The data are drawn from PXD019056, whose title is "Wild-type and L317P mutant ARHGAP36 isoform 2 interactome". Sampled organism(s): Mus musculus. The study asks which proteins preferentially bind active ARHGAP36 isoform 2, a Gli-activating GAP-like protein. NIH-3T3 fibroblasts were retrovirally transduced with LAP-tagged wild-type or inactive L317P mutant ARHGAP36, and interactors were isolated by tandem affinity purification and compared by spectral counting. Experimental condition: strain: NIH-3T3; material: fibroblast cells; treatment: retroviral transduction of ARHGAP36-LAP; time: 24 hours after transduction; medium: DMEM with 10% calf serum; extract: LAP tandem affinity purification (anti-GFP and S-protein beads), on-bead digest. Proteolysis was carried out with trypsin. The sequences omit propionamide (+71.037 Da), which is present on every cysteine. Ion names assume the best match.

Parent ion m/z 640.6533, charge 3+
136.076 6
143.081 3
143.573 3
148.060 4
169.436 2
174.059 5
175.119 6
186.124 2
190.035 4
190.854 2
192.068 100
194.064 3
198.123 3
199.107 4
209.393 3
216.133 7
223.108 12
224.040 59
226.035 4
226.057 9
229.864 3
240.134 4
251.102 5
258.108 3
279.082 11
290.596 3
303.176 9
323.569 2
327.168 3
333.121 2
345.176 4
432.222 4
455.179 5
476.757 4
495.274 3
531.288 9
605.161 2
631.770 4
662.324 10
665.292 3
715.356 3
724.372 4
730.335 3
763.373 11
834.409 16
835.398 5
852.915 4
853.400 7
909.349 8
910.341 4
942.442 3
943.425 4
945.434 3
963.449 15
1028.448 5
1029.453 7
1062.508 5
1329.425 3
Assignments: 175.119 y1, 198.123 b2-H2O, 199.107 b2-NH3, 216.133 b2, 303.176 y2, 327.168 b3-H2O, 345.176 b3, 432.222 y3, 531.288 y4, 662.324 y5, 715.356 y12-NH3(2+), 730.335 b6, 763.373 y6, 834.409 y7, 852.915 y14(2+), 945.434 y8-H2O, 963.449 y8, 1062.508 y9
First choice: SKEEQQKVEATMVEQR
Assignment confidence: confident
Chemical formula: C78H134N24O30S
Error: -2.0 ppm
Bond coverage: 12 of 15
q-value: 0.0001
Protein match: Small ribosomal subunit protein uS5m (Mrps5, Q99N87)
Location: 163-178
Species: Mus musculus
Order taken from the database: S1-K2, E4-Q6